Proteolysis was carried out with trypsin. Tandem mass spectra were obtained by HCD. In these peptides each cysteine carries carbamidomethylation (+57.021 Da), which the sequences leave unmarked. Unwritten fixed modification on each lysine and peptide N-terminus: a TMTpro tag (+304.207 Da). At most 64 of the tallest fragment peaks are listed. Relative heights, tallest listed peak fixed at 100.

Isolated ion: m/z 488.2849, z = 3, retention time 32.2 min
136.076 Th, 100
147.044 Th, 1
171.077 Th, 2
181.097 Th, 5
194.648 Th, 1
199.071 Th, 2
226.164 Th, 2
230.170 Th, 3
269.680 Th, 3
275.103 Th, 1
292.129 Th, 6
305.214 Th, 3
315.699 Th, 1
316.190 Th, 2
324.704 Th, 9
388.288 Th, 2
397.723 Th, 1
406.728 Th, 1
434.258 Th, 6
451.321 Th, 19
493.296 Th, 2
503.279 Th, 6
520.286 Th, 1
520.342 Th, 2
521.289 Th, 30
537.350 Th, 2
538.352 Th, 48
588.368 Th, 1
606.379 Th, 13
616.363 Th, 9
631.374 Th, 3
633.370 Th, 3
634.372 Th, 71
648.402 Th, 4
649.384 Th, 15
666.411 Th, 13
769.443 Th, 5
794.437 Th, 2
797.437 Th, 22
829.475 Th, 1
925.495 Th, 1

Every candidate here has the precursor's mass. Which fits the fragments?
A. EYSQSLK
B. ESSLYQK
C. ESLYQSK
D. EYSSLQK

Chosen: C (ESLYQSK). Matched b and y ions by option: 3 for A, 4 for B, 11 for C and 3 for D.

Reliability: 99%
Peak identities: y1 = 451.32, y1++ = 226.16, y2 = 538.35, y2++ = 269.68, y3 = 666.41, y4 = 829.48, b1 = 434.26, b2 = 521.29, b3 = 634.37, b4 = 797.44, b5 = 925.50, y2-H2O = 520.34, y3-H2O = 648.40, y3-NH3 = 649.38, y3-H2O++ = 324.70, y4-NH3++ = 406.73, b2-H2O = 503.28, b3-H2O = 616.36, a2 = 493.30, a3 = 606.38, a4 = 769.44, YQ internal = 292.13, immonium Y = 136.08, tag ion = 305.21